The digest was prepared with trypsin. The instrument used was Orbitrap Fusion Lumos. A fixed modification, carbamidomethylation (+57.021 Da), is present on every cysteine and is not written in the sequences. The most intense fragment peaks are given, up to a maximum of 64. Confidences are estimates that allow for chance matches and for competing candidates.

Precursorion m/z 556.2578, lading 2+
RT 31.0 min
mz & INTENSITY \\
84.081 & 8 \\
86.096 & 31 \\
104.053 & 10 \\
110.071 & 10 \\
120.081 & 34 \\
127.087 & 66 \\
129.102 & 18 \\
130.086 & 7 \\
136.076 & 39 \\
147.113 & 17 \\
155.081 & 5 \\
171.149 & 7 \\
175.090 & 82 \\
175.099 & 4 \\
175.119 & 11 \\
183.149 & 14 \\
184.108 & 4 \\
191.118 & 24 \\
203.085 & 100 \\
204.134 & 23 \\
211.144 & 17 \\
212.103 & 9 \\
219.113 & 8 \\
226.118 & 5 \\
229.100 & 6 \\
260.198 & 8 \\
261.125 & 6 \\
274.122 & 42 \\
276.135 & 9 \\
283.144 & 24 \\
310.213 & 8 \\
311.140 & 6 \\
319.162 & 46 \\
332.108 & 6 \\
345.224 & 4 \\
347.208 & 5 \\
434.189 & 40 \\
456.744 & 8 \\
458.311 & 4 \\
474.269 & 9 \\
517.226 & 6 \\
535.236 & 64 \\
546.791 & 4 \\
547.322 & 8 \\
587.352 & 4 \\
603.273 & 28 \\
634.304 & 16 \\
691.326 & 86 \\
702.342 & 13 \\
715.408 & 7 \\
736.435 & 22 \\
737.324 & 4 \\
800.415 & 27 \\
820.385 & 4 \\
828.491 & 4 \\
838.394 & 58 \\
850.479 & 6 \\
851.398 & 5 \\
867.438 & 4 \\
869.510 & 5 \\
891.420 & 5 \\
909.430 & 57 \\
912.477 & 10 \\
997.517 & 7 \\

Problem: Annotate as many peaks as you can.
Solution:
* 147.113 = y1+
* 204.134 = y2+
* 319.162 = y3+
* 434.189 = y4+
* 535.236 = y5+
* 634.304 = y6+
* 691.326 = y7+
* 838.394 = y8+
* 909.430 = y9+
* 203.085 = b2+
* 274.122 = b3+
* 129.102 = y1-H2O+
* 130.086 = y1-NH3+
* 517.226 = y5-H2O+
* 820.385 = y8-H2O+
* 891.420 = y9-H2O+
* 175.090 = a2+
* 191.118 = internal AF-CO
* 219.113 = internal AF
* 276.135 = internal AFG
* 332.108 = internal TN(+0.98)D
* 84.081 = imm K-NH3
* 104.053 = imm M
* 120.081 = imm F

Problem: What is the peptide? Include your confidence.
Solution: AMAFGVTN(+0.98)DGK
Conf.: very high

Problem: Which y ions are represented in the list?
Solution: y1, y2, y3, y4, y5, y6, y7, y8 and y9.

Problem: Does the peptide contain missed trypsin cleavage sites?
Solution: Missed sites: 0.

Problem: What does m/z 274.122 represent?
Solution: m/z 274.122 corresponds to b3+, i.e. the first 3 residues (AMA), charge 1+.

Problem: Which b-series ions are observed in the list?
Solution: b2 and b3.